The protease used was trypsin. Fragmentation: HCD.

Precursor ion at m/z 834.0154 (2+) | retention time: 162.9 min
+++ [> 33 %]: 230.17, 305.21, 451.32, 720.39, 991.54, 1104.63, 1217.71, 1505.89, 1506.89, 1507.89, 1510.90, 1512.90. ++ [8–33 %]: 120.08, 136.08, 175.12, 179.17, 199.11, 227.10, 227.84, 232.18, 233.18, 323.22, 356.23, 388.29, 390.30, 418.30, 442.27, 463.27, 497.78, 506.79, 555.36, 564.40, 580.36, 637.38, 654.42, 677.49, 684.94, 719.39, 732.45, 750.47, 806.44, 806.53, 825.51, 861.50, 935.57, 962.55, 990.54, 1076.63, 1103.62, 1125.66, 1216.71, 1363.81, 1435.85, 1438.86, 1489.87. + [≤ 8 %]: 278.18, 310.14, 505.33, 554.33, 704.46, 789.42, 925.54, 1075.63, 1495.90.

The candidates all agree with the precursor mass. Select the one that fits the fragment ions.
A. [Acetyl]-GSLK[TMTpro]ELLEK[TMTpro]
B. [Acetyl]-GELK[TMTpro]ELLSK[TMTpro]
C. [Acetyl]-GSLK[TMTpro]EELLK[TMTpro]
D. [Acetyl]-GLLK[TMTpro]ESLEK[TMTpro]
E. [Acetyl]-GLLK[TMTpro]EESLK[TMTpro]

[Acetyl]-GSLK[TMTpro]EELLK[TMTpro], listed as C. Count of matched b and y ions: 7 for A, 2 for B, 10 for C, 3 for D and 4 for E.

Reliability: 0.99
Ions assigned: whole tag (305.21); y1 (451.32); y2 (564.40); y3 (677.49); a4 (704.46); b4 (732.45); y4 (806.53); b5 (861.50); y5 (935.57); a6 (962.55); b6 (990.54); b6 iso1 (991.54); a7 (1075.63); b7 (1103.62); b8 (1216.71)